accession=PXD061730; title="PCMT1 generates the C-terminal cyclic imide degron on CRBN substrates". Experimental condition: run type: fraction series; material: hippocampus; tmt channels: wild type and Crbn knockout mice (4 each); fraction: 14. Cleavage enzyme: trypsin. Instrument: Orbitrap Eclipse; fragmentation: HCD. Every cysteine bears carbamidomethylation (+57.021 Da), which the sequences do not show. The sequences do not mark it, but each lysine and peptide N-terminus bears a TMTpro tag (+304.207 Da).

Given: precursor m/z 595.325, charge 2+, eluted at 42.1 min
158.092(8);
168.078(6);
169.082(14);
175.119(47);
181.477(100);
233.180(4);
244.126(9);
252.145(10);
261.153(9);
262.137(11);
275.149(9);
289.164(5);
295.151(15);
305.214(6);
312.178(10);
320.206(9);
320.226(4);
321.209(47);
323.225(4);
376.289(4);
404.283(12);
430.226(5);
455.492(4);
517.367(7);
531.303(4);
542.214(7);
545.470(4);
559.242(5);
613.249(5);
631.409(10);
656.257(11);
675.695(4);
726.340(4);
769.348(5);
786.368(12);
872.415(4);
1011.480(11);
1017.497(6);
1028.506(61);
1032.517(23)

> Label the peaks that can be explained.
y1 +R (175.119), y2 +H (312.178), y4 +SC (559.242), y6 +IN (786.368), b1 +V (404.283), b2 +I (517.367), b3 +N (631.409), y1-NH3 (158.092), y2-NH3 (295.151), y4-NH3 (542.214), y5-NH3 (656.257), y6-NH3 (769.348), a1 (376.289), tag ion (305.214)

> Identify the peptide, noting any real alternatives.
- VINSCHR - 98%

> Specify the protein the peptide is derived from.
T-complex protein 1 subunit epsilon (Cct5, P80316, Mus musculus), residues 177 to 183.

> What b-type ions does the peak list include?
b1, b2 and b3.